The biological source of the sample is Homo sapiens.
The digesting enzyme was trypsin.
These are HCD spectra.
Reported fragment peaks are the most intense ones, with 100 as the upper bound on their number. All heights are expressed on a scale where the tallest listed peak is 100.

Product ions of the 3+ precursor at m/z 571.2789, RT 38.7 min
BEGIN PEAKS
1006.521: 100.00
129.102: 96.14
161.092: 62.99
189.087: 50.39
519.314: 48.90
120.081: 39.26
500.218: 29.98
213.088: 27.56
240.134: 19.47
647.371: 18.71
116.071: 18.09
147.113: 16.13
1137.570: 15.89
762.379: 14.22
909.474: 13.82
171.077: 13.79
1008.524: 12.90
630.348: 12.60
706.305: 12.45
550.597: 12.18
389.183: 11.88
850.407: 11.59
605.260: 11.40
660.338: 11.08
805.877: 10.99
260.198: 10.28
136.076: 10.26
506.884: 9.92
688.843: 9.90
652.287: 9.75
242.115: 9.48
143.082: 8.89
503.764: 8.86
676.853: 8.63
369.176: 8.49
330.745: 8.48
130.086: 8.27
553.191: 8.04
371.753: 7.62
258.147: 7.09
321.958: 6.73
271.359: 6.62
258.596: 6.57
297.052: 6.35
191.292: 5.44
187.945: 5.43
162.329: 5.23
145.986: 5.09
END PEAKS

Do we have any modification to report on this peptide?
No reportable modification.

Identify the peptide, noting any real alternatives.
TSEEKMPDFQSTALK (very high)

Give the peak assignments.
147.113 y1, 260.198 y2, 519.314 y5, 647.371 y6, 909.474 y8, 1006.521 y9, 503.764 y9 2+, 1137.570 y10, 762.379 y13 2+, 805.877 y14 2+, 189.087 b2, 706.305 b6, 129.102 y1-H2O, 130.086 y1-NH3, 630.348 y6-NH3, 688.843 y12-H2O 2+, 171.077 b2-H2O, 161.092 a2, 213.088 internal-PD, 240.134 internal-EK-H2O, 258.147 internal-EK, 389.183 internal-EKM, 120.081 F immonium